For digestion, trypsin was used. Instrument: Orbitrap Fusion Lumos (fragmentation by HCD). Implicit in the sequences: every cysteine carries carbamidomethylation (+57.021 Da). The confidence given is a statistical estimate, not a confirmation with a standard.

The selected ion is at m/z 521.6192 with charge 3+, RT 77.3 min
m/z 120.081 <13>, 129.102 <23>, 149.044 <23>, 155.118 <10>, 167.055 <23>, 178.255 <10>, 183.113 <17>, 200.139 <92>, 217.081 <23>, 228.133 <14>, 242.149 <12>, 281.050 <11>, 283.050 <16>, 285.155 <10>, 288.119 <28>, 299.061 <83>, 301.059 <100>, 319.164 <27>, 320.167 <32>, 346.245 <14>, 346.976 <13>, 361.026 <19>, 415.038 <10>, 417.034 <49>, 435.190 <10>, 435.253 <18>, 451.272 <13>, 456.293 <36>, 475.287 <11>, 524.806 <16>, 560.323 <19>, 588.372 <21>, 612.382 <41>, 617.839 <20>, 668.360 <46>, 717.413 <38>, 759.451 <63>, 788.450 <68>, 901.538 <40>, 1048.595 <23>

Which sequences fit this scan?
NLTDAFLAEIEKAK
Estimated confidence: near certain

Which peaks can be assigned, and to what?
mz,ion
120.081,imm(F)
129.102,y1-H2O
200.139,a2
228.133,b2
288.119,int TDA
346.245,y3
435.190,int TDAF
451.272,y8++
475.287,y4
524.806,y9++
560.323,y10++
588.372,y5
617.839,y11++
668.360,y12++
717.413,y6
788.450,y7
901.538,y8
1048.595,y9

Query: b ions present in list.
b2.

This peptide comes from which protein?
Cytochrome P450 2D11 (Cyp2d11, P24457), residues 273 to 286 (shared; other genes: 2).

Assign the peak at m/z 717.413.
The signal at m/z 717.413 corresponds to y6, namely the last 6 residues (EIEKAK), charge 1+.